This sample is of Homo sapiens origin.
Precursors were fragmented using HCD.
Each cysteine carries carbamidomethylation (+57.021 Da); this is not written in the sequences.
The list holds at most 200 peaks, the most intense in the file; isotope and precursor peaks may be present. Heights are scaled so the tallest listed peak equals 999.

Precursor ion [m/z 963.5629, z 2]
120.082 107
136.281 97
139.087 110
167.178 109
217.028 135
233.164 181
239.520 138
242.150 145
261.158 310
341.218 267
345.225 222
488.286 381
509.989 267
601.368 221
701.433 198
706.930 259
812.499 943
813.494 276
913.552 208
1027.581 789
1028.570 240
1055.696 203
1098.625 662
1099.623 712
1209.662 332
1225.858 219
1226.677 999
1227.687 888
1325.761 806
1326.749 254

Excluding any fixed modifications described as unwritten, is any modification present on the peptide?
No modifications to list.

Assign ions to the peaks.
345.225 y3, 812.499 y8, 913.552 y9, 1027.581 y10, 1098.625 y11, 1226.677 y12, 1325.761 y13, 261.158 b2, 488.286 b4, 601.368 b5, 1209.662 y12-NH3, 233.164 a2, 242.150 internal-QL, 341.218 internal-VQL, 120.082 Imm-F, 1099.623 y11 M+1, 1227.687 y12 M+1

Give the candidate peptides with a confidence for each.
LFVQLVQANTPASLVGLR
Probability: 0.99

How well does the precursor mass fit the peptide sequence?
Compared with the calculated m/z (963.5622), the error amounts to +0.7 ppm.